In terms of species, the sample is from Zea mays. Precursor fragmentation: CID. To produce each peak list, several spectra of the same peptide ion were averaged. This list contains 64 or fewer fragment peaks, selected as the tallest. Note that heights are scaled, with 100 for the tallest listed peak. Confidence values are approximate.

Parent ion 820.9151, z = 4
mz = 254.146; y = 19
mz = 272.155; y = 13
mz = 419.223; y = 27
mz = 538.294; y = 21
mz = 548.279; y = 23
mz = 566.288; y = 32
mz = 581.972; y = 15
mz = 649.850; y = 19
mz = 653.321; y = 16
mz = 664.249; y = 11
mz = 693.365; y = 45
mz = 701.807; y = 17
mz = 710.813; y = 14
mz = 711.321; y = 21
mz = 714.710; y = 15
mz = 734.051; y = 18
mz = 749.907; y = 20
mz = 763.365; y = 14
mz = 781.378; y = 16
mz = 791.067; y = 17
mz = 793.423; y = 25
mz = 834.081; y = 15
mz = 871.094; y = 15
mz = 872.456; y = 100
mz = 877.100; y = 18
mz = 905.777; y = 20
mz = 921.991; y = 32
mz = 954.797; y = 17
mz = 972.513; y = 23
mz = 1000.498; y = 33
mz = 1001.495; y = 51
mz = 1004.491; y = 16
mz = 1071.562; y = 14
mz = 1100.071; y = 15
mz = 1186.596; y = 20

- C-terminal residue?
  H (histidine).

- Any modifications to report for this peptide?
  Modifications to report: none.

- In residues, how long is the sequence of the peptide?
  The peptide is 32 residues long.

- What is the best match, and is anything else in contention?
  - GTIFFSQEGDGPTTVTGSISGLKPGLHGFHVH (prob. 0.99)

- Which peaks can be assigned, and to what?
  254.146 (b3-H2O), 272.155 (b3), 419.223 (b4), 538.294 (a5), 566.288 (b5), 581.972 (y17^3+), 649.850 (y12^2+), 653.321 (b6), 693.365 (y13^2+), 714.710 (y21^3+), 749.907 (y14^2+), 763.365 (b7-H2O), 781.378 (b7), 791.067 (y24^3+), 793.423 (y15^2+), 834.081 (y25^3+), 872.456 (y17^2+), 905.777 (y27^3+), 921.991 (y18^2+), 954.797 (y28^3+), 972.513 (y19^2+), 1000.498 (y9), 1071.562 (y21^2+), 1100.071 (y22^2+)

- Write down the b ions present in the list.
  b3, b4, b5, b6 and b7.

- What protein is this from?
  Superoxide dismutase [Cu-Zn] 2 (SODCC.1, P11428), residues 15 to 46.